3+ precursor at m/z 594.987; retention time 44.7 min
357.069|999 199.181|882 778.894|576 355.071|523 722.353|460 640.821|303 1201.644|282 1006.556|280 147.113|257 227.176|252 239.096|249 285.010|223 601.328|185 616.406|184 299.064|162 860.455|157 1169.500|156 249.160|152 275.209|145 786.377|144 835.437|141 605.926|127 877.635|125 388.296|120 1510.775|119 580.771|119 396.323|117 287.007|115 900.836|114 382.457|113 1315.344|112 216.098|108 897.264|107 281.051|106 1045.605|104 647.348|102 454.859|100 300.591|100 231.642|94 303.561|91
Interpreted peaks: y1 at 147.113, y2 at 275.209, y3 at 388.296, y8 at 1006.556, y11 2+ at 722.353, y12 2+ at 778.894, y13 2+ at 835.437, b2 at 227.176, b10 2+ at 640.821, a2 at 199.181
Leading candidate: LIIYNC(+57.02)PDKYDLKK (99%)
Calculated mass: 1781.9386 Da; Share of listed intensity explained: 39%; Bonds covered: 8 of 13; Observed mass: 1781.939 Da

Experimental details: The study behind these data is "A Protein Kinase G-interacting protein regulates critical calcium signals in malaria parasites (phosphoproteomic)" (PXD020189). The sample is from Plasmodium berghei ANKA. The study examines how the cGMP-dependent protein kinase PKG controls calcium signals in malaria parasites through its partner protein ICM1. Phosphoproteomic analysis in Plasmodium berghei gametocytes maps a densely phosphorylated ICM1 region whose phosphorylation depends on PKG activity. Conditions of this sample: strain: ANKA. Protease for the digest: trypsin. Source instrument: Orbitrap Fusion Lumos.